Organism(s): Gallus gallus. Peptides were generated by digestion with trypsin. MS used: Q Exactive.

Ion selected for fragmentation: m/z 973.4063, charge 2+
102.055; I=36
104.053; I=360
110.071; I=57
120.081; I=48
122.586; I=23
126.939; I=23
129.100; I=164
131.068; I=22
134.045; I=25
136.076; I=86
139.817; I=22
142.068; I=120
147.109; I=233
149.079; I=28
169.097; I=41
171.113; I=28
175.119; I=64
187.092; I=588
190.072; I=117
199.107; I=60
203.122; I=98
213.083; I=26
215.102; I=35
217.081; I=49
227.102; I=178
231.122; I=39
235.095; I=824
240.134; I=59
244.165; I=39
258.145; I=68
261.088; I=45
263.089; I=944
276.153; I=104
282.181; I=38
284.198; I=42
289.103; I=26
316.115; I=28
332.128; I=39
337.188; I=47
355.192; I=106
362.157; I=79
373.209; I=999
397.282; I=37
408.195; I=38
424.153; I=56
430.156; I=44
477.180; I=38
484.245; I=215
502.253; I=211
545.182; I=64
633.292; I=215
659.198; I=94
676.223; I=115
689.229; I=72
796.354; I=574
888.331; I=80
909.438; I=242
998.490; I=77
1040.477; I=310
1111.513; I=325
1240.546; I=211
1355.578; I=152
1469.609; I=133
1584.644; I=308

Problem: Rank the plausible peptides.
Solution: MMVDNDEAMIYMEPEK 99%

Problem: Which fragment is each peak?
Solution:
| m/z | ion |
|---|---|
| 276.153 | y2 |
| 373.209 | y3 |
| 502.253 | y4 |
| 633.292 | y5 |
| 796.354 | y6 |
| 909.438 | y7 |
| 1040.477 | y8 |
| 1111.513 | y9 |
| 1240.546 | y10 |
| 1355.578 | y11 |
| 1469.609 | y12 |
| 1584.644 | y13 |
| 263.089 | b2 |
| 362.157 | b3 |
| 477.180 | b4 |
| 129.100 | y1-H2O |
| 258.145 | y2-H2O |
| 355.192 | y3-H2O |
| 484.245 | y4-H2O |
| 689.229 | b6-NH3 |
| 888.331 | b8-H2O |
| 235.095 | a2 |
| 199.107 | int EP-CO |
| 215.102 | int VD |
| 227.102 | int EP |
| 261.088 | int ME |
| 316.115 | int DEA |
| 332.128 | int EAM |
| 408.195 | int MIY |
| 424.153 | int YME |
| 430.156 | int NDEA |
| 102.055 | imm E |
| 104.053 | imm M |
| 136.076 | imm Y |

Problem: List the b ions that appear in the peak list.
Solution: b2, b3 and b4.

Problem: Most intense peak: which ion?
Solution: m/z 373.209 is identified as y3, representing the last 3 residues (PEK), charge 1+.

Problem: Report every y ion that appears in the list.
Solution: y2, y3, y4, y5, y6, y7, y8, y9, y10, y11, y12 and y13.

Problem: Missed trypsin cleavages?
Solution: No, none.